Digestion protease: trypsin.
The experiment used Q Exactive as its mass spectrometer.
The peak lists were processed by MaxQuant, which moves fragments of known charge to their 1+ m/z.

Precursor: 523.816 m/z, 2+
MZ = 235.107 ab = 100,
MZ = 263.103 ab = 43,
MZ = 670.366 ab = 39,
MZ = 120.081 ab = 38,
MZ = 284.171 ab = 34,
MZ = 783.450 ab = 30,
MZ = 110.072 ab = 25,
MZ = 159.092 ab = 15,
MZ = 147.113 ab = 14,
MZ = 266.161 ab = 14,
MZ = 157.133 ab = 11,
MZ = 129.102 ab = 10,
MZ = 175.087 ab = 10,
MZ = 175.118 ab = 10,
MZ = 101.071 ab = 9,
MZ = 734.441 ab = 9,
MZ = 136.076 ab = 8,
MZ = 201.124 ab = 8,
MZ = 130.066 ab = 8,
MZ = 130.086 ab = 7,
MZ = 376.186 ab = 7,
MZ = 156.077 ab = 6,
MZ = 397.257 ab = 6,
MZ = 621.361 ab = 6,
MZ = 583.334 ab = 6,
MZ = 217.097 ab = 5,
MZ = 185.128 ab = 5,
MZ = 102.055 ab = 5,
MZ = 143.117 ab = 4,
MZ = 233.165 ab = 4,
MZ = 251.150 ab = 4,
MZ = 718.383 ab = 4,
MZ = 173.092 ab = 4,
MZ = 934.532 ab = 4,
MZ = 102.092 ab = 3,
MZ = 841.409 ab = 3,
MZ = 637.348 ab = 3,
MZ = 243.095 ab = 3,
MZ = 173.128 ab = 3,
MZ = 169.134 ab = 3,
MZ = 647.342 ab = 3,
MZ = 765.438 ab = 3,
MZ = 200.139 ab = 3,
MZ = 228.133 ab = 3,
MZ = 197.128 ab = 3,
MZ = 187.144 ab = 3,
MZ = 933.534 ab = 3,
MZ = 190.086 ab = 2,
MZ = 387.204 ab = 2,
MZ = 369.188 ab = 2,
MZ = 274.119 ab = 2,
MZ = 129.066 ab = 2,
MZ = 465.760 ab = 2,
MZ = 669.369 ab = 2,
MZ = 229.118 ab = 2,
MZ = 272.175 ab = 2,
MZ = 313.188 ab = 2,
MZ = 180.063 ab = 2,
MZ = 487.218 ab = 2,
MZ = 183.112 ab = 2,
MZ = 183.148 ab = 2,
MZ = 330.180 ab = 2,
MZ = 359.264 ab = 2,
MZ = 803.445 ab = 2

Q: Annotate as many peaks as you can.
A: 147.11 y1 | 359.26 y3 | 621.36 y5 | 734.44 y6 | 933.53 y8 | 185.13 b2 | 313.19 b3 | 129.10 y1-H2O | 130.09 y1-NH3 | 157.13 a2 | 376.19 internal LFD | 101.07 Imm-Q | 120.08 Imm-F

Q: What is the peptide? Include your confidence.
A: IAQLFDLVK (prob. 0.99)